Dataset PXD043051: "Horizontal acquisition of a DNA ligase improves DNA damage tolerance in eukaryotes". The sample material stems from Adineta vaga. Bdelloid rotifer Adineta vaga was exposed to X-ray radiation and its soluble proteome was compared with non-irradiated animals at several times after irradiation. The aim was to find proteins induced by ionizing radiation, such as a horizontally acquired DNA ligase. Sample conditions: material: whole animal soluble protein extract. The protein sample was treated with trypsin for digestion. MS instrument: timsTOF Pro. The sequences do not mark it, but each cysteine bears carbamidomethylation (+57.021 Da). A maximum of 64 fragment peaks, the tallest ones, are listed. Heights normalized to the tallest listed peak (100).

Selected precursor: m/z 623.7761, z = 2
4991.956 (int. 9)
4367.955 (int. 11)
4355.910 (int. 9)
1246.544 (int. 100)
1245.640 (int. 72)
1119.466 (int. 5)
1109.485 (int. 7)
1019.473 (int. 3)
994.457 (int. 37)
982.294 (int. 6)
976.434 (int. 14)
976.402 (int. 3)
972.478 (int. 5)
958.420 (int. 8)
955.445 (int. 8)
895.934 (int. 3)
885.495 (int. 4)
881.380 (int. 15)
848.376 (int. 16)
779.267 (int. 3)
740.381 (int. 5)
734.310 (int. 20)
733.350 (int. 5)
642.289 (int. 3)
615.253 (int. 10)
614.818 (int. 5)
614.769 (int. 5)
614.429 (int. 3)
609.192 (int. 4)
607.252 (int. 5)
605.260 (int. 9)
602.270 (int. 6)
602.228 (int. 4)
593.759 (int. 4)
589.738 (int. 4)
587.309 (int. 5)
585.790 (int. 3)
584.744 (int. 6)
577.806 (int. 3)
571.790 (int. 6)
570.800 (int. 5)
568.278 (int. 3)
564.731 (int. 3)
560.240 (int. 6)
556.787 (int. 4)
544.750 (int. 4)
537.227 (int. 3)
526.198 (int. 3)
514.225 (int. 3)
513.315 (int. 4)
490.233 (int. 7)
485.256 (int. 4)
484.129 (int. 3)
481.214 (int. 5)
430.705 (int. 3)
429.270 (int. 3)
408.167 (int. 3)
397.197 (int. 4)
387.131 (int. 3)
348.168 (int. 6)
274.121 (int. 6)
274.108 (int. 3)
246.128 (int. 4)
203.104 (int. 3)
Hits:
#1 HDLFEDNSNR [near certain, 99%]
Mass error: +0.2 ppm | Explained intensity: 42% | Backbone bonds with an ion: 6 of 9 | Order taken from the database: N7-R10
Ion assignments: 490.23: y4, 605.26: y5 +D, 734.31: y6 +E, 881.38: y7 +F, 994.46: y8 +L, 1109.49: y9 +D, 642.29: b5, 976.43: y8-H2O, 348.17: b3-H2O, 614.77: precursor-H2O 2+, 615.25: precursor-NH3 2+, 1246.54: precursor